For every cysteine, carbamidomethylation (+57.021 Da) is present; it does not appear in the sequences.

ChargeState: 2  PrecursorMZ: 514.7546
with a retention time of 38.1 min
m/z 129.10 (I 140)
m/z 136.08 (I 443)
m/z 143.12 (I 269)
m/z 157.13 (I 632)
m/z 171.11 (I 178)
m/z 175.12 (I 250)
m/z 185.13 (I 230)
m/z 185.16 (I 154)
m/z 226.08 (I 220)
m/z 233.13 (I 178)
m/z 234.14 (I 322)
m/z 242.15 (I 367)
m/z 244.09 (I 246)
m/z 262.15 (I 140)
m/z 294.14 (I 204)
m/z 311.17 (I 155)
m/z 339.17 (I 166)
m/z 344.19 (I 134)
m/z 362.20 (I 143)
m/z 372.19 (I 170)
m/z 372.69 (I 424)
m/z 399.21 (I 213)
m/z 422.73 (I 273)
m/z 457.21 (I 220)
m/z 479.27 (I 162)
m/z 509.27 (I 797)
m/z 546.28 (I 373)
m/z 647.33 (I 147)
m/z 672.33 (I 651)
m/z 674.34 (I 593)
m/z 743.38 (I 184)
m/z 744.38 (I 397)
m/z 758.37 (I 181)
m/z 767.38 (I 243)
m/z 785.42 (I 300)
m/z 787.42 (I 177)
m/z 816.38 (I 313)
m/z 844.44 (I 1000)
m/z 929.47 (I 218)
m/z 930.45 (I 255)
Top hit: ENLYFQSK
Conf.: 99%
Close rivals: -
Modified residues: none
Calculated monoisotopic mass: 1027.4975 Da
Mass error: -2.7 ppm
Intensity explained: 30%
Backbone bonds with an ion: 5 of 7
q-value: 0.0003
Protein match: Alpha-catulin (CTNNAL1, Q9UBT7)
Observed mass: 1027.495 Da
Stretches of unproven order: E1-N2, S7-K8
Fragment ions:
* 129.10 = y1-H2O
* 136.08 = immonium Y
* 226.08 = b2-H2O
* 234.14 = y2
* 244.09 = b2
* 339.17 = b3-H2O
* 344.19 = y3-H2O
* 362.20 = y3
* 509.27 = y4
* 672.33 = y5
* 785.42 = y6

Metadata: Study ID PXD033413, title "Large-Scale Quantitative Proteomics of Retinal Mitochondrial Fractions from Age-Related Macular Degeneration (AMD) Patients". Source species: Homo sapiens. Sample conditions: material: retinal pigment epithelium, organelle-enriched fraction; clinical group: early AMD (Minnesota Grading System stage 2). Proteins were digested with trypsin. Mass spectrometer used: Orbitrap Fusion Lumos.